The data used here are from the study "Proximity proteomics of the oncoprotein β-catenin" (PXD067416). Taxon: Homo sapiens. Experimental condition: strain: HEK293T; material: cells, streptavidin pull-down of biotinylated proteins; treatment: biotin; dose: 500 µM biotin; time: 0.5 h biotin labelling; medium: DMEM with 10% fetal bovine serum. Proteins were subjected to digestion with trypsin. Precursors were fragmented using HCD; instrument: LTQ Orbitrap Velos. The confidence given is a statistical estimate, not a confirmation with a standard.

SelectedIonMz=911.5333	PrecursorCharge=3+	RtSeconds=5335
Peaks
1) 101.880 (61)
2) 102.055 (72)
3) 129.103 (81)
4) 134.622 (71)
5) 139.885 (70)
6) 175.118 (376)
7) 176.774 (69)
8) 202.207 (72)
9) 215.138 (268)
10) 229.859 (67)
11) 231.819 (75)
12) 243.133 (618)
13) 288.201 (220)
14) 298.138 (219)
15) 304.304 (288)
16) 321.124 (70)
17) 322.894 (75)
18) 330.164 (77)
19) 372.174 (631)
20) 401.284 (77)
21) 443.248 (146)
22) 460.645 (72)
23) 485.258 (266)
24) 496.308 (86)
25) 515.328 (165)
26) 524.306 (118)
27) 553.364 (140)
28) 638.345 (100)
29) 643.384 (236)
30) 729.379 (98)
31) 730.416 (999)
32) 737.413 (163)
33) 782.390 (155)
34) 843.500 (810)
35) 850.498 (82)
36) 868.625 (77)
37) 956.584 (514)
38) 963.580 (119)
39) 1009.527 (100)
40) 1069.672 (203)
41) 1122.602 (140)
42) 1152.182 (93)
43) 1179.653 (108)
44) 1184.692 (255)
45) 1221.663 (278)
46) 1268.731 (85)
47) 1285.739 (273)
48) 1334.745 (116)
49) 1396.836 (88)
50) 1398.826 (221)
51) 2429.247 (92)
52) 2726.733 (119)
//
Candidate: LEELPAELGGLVLLTDLLLSQNLLR [99%]
Elemental formula: C124H214N30O38
Calculated monoisotopic mass: 2731.5735 Da
Error: +1.7 ppm
Bonds covered: 18 of 24
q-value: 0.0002
Source protein: Protein scribble homolog (SCRIB, Q14160)
Residues the ladder does not order: L1-E2, P5-E7, L8-L11
Identified fragments:
175.118,y1
288.201,y2
401.284,y3
515.328,y4
643.384,y5
730.416,y6
843.500,y7
956.584,y8
1069.672,y9
1184.692,y10
1285.739,y11
1398.826,y12
243.133,b2
372.174,b3
485.258,b4
782.390,b7
1122.602,b11
1221.663,b12
1334.745,b13
215.138,a2
298.138,internal PAE
330.164,internal LTD
443.248,internal LLTD
102.055,imm E